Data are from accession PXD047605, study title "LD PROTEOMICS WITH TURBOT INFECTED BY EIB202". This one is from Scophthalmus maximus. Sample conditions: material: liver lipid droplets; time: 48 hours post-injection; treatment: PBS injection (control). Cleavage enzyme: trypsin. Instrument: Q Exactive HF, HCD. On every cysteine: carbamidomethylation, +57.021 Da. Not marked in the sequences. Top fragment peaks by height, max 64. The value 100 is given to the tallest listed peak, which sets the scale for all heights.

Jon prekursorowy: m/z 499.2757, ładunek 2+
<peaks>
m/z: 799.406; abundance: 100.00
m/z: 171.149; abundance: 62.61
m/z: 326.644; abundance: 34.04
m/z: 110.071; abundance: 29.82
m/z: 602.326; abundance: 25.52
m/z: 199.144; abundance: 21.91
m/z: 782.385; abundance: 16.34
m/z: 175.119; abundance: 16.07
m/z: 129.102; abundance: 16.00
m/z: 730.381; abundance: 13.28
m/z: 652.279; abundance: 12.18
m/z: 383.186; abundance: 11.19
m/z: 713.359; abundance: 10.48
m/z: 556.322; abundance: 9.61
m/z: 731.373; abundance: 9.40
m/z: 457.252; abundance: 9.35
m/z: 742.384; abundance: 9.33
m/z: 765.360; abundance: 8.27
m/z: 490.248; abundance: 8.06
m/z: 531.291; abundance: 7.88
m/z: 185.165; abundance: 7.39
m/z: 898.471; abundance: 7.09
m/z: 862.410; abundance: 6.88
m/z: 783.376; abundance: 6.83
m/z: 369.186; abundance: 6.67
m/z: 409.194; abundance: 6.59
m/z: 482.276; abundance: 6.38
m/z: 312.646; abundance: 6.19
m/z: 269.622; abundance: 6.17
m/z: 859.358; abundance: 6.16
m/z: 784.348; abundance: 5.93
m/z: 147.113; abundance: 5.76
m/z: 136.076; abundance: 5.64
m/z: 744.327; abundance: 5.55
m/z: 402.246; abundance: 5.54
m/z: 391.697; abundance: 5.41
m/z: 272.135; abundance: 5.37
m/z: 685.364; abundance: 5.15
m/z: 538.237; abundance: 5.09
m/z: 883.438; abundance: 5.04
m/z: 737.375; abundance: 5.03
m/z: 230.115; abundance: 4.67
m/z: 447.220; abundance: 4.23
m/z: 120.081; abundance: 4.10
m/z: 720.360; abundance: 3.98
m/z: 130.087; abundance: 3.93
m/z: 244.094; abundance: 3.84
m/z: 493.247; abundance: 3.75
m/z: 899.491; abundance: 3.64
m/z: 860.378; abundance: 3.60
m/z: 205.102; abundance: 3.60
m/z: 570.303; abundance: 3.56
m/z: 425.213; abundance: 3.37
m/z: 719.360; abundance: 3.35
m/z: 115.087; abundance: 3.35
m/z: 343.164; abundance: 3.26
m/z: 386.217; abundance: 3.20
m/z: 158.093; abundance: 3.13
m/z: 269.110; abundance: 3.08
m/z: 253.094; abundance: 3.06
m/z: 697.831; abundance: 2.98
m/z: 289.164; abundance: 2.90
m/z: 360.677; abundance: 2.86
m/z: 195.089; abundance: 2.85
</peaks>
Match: VVGGEVARPN
Confidence: firm
Could also be: nothing close
Modifications: none
Molecular formula: C42H72N14O14
Theoretical neutral mass: 996.5352 Da
Precursor error: +1.6 ppm
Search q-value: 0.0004
Precursor neutral mass: 996.537 Da
Termini: one end was not made by the enzyme
Order not shown by the fragments: P9-N10
Assigned peaks:
<peaks>
m/z: 799.406; abundance: 100.00; label: y8
m/z: 171.149; abundance: 62.61; label: a2
m/z: 326.644; abundance: 34.04; label: unassigned
m/z: 110.071; abundance: 29.82; label: unassigned
m/z: 602.326; abundance: 25.52; label: unassigned
m/z: 199.144; abundance: 21.91; label: b2
m/z: 782.385; abundance: 16.34; label: y8-NH3
m/z: 175.119; abundance: 16.07; label: unassigned
m/z: 129.102; abundance: 16.00; label: unassigned
m/z: 730.381; abundance: 13.28; label: unassigned
m/z: 652.279; abundance: 12.18; label: unassigned
m/z: 383.186; abundance: 11.19; label: unassigned
m/z: 713.359; abundance: 10.48; label: unassigned
m/z: 556.322; abundance: 9.61; label: y5
m/z: 731.373; abundance: 9.40; label: unassigned
m/z: 457.252; abundance: 9.35; label: y4
m/z: 742.384; abundance: 9.33; label: y7
m/z: 765.360; abundance: 8.27; label: unassigned
m/z: 490.248; abundance: 8.06; label: unassigned
m/z: 531.291; abundance: 7.88; label: unassigned
m/z: 185.165; abundance: 7.39; label: unassigned
m/z: 898.471; abundance: 7.09; label: y9
m/z: 862.410; abundance: 6.88; label: unassigned
m/z: 783.376; abundance: 6.83; label: unassigned
m/z: 369.186; abundance: 6.67; label: y3-NH3
m/z: 409.194; abundance: 6.59; label: unassigned
m/z: 482.276; abundance: 6.38; label: unassigned
m/z: 312.646; abundance: 6.19; label: unassigned
m/z: 269.622; abundance: 6.17; label: unassigned
m/z: 859.358; abundance: 6.16; label: unassigned
m/z: 784.348; abundance: 5.93; label: unassigned
m/z: 147.113; abundance: 5.76; label: unassigned
m/z: 136.076; abundance: 5.64; label: unassigned
m/z: 744.327; abundance: 5.55; label: unassigned
m/z: 402.246; abundance: 5.54; label: unassigned
m/z: 391.697; abundance: 5.41; label: y8-NH3(2+)
m/z: 272.135; abundance: 5.37; label: unassigned
m/z: 685.364; abundance: 5.15; label: y6
m/z: 538.237; abundance: 5.09; label: unassigned
m/z: 883.438; abundance: 5.04; label: unassigned
m/z: 737.375; abundance: 5.03; label: unassigned
m/z: 230.115; abundance: 4.67; label: y2
m/z: 447.220; abundance: 4.23; label: unassigned
m/z: 120.081; abundance: 4.10; label: unassigned
m/z: 720.360; abundance: 3.98; label: unassigned
m/z: 130.087; abundance: 3.93; label: unassigned
m/z: 244.094; abundance: 3.84; label: int. GGE
m/z: 493.247; abundance: 3.75; label: unassigned
m/z: 899.491; abundance: 3.64; label: unassigned
m/z: 860.378; abundance: 3.60; label: unassigned
m/z: 205.102; abundance: 3.60; label: unassigned
m/z: 570.303; abundance: 3.56; label: unassigned
m/z: 425.213; abundance: 3.37; label: unassigned
m/z: 719.360; abundance: 3.35; label: unassigned
m/z: 115.087; abundance: 3.35; label: unassigned
m/z: 343.164; abundance: 3.26; label: int. VGGE
m/z: 386.217; abundance: 3.20; label: y3
m/z: 158.093; abundance: 3.13; label: unassigned
m/z: 269.110; abundance: 3.08; label: unassigned
m/z: 253.094; abundance: 3.06; label: unassigned
m/z: 697.831; abundance: 2.98; label: unassigned
m/z: 289.164; abundance: 2.90; label: unassigned
m/z: 360.677; abundance: 2.86; label: unassigned
m/z: 195.089; abundance: 2.85; label: unassigned
</peaks>